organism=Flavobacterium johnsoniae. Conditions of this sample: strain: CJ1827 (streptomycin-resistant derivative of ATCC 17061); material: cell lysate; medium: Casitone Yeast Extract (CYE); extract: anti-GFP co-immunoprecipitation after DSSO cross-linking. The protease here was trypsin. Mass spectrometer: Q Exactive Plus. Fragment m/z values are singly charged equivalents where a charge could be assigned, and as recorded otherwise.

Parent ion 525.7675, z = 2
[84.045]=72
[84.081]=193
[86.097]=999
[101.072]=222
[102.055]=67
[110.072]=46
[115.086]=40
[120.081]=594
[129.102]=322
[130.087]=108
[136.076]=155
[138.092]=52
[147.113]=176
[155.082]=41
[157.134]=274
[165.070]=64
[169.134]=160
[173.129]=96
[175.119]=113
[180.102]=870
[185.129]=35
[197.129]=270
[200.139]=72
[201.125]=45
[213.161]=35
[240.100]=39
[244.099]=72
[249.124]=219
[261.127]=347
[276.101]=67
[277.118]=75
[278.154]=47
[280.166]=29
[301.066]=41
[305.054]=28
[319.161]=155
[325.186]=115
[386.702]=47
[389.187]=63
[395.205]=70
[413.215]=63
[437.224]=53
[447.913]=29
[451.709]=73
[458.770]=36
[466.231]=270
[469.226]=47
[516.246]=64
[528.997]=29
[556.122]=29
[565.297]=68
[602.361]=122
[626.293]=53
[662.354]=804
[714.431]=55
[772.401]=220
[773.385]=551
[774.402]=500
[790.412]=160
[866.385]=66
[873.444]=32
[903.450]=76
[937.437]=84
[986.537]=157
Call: LM[Oxidation]QPVFGDK
Reliability: very high
Alternative assignments: none found
Precursor error: -1.1 ppm | Matched intensity: 59% | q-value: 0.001
Interpreted peaks: Q-NH3 immonium at 84.045, K-NH3 immonium at 84.081, L/I immonium at 86.097, Q immonium at 101.072, F immonium at 120.081, y1-H2O at 129.102, y1-NH3 at 130.087, y1 at 147.113, b2-CH4SO at 197.129, b2 at 261.127, int. M[Oxidation]Q at 276.101, y3 at 319.161, b3-CH4SO at 325.186, y7-H2O++ at 386.702, b3 at 389.187, y4 at 466.231, y8++ at 469.226, int. PVFGD at 516.246, y5 at 565.297, y6 at 662.354, y7-H2O at 772.401, y7-NH3 at 773.385, y7 at 790.412, y8-CH4SO at 873.444, y8 at 937.437